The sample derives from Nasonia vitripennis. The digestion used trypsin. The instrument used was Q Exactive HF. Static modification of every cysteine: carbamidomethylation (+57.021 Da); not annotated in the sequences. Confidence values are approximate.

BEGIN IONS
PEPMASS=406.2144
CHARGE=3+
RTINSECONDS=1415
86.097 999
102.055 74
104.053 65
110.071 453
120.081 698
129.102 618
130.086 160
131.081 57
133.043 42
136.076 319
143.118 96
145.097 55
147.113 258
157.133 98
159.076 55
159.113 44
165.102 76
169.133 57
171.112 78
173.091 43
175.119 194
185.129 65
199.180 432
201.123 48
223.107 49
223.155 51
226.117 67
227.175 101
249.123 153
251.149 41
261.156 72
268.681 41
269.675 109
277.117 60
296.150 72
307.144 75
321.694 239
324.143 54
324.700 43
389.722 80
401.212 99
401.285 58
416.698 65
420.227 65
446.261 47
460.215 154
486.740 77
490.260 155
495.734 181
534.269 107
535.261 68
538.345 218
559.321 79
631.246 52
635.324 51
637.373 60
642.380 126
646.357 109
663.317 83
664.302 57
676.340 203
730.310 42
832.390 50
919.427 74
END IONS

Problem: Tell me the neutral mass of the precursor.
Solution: 1215.621 Da, calculated as (m/z − 1.00728) × 3.

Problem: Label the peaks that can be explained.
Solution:
147.113  y1 +K
261.156  y2 +N
131.081  y2++
832.390  y7
416.698  y7++
919.427  y8 +S
460.215  y8++
307.144  y8+++
495.734  y9++ +A
227.175  b2 +LL
129.102  y1-H2O
130.086  y1-NH3
676.340  b7-H2O
199.180  a2
157.133  int(LA-CO)
159.076  int(AS)
185.129  int(LA)
86.097  Imm-L/I
110.071  Imm-H
136.076  Imm-Y

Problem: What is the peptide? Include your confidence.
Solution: LLASGDHYVNK, 99%